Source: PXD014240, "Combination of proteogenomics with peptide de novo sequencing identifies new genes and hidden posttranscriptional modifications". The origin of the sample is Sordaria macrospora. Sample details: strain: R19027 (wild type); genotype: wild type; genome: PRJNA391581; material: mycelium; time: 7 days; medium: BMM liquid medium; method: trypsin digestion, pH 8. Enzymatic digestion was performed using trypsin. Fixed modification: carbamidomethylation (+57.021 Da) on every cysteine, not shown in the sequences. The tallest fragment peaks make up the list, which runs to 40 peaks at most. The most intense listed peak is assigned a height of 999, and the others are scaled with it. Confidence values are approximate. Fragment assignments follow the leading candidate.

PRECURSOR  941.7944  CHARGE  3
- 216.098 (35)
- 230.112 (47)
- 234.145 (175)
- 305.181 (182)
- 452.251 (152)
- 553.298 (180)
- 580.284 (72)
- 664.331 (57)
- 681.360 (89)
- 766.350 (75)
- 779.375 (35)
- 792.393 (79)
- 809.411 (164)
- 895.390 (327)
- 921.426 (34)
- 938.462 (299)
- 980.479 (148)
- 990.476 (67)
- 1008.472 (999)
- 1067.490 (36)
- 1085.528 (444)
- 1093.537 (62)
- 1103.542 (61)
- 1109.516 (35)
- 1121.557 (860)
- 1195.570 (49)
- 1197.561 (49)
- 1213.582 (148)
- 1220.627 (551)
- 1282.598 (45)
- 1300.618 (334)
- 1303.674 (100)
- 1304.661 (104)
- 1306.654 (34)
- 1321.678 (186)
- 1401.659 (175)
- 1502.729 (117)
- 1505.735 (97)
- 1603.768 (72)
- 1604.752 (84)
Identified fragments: 234.145 [y2 +SK], 305.181 [y3 +A], 452.251 [y4 +F], 553.298 [y5 +T], 681.360 [y6 +Q], 809.411 [y7 +Q], 938.462 [y8 +E], 1085.528 [y9 +F], 1213.582 [y10 +Q], 1300.618 [y11 +S], 1401.659 [y12 +T], 1502.729 [y13 +T], 1603.768 [y14 +T], 230.112 [b2 +TQ], 580.284 [b5 +NVH], 766.350 [b7 +GE], 895.390 [b8 +E], 1008.472 [b9 +I], 1121.557 [b10 +I], 1220.627 [b11 +V], 1321.678 [b12 +T], 664.331 [y6-NH3], 792.393 [y7-NH3], 921.426 [y8-NH3], 1195.570 [y10-H2O], 1282.598 [y11-H2O], 990.476 [b9-H2O], 1103.542 [b10-H2O], 1303.674 [b12-H2O], 1304.661 [b12-NH3], 980.479 [a9], 216.098 [int. SQ]
Likeliest peptide: TQNVHGEEIIVTTTSQFEQQTFASK, probability 0.99
Molecular formula: C122H191N33O44 | Calculated monoisotopic mass: 2822.3723 Da | Bonds covered: 19 of 24 | Protein: MPN domain-containing protein (SMACR_02111, A0A8S8ZKF6) | Organism: Sordaria macrospora | Order taken from the database: T1-Q2, N3-H5, G6-E7, S24-K25